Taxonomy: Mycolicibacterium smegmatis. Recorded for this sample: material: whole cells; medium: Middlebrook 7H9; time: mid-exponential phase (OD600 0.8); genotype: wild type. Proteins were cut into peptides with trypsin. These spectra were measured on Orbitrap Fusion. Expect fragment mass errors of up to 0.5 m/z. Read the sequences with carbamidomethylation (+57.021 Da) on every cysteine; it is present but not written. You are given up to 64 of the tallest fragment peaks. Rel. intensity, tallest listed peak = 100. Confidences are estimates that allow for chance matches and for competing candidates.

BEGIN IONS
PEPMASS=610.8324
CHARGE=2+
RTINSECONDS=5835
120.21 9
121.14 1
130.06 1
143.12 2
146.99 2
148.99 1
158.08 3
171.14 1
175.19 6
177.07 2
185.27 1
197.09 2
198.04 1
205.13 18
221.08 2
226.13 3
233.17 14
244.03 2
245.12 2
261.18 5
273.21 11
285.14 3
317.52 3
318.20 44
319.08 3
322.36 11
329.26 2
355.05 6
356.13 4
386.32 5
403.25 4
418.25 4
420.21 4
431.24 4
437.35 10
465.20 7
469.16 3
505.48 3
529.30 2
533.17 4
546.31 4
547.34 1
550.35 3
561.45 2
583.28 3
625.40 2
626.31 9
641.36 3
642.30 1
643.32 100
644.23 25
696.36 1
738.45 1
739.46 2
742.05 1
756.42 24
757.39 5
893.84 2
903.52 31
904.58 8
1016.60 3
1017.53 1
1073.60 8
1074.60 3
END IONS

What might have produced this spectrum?
FGLFIPQGWR - 0.99

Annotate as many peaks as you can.
* 175.19 = y1+
* 418.25 = y3+
* 546.31 = y4+
* 643.32 = y5+
* 322.36 = y5++
* 756.42 = y6+
* 903.52 = y7+
* 1016.60 = y8+
* 1073.60 = y9+
* 205.13 = b2+
* 318.20 = b3+
* 465.20 = b4+
* 158.08 = y1-NH3+
* 625.40 = y5-H2O+
* 626.31 = y5-NH3+
* 177.07 = a2+
* 437.35 = a4+
* 550.35 = a5+
* 547.34 = y4+ 13C
* 644.23 = y5+ 13C
* 757.39 = y6+ 13C
* 904.58 = y7+ 13C
* 1017.53 = y8+ 13C
* 1074.60 = y9+ 13C

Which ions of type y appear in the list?
y1, y3, y4, y5, y6, y7, y8 and y9.